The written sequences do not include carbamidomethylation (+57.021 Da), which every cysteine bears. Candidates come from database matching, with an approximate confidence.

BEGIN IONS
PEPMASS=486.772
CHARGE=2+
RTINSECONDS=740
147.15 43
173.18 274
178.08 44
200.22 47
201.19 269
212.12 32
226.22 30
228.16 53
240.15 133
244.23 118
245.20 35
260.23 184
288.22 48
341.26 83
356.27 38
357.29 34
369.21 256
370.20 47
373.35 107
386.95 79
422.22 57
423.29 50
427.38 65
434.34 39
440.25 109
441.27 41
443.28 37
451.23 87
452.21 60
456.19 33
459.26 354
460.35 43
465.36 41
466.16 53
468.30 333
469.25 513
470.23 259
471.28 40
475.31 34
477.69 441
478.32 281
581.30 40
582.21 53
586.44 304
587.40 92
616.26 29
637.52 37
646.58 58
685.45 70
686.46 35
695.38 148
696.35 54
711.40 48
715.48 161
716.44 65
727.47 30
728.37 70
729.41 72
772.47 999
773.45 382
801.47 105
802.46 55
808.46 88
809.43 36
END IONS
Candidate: TVSVGDGLPK, probability 99%
Modifications: none
Chemical formula: C42H73N11O15
Explained intensity: 49%
Backbone bonds with an ion: 6 of 9
Protein match: Unconventional myosin-If (MYO1F, O00160)
Position in protein: 912-921
Species: Homo sapiens
Measured neutral mass: 971.529 Da
Specificity: one end was not made by the enzyme
Peak labels:
ion	m/z
y(1)	147.15
y(2)	244.23
y(3)	357.29
y(6)	586.44
y(7)	685.45
y(8)	772.47
b(2)	201.19
b(3)	288.22
b(7)	616.26
b(8)	729.41
y(2)-H2O	226.22
b(4)-H2O	369.21
b(8)-H2O	711.40
b(9)-H2O	808.46
a(2)	173.18
a(3)	260.23
p-H2O(2+)	477.69
b(4)-H2O isotope	370.20
y(6) isotope	587.40
y(7) isotope	686.46
y(8) isotope	773.45
b(9)-H2O isotope	809.43

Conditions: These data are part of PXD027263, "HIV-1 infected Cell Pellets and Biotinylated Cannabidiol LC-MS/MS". Sample organism: Homo sapiens. Sample details: strain: U1 (HIV-1 infected promonocytic cell line); material: cell lysate, monocytes; treatment: D-biotin (control bait); extract: streptavidin pull-down, low salt wash (TNE50 + 0.1% NP40). Digestion enzyme: trypsin. Fragmentation: CID; instrument: Orbitrap Fusion. Fragment tolerance: 0.5 m/z.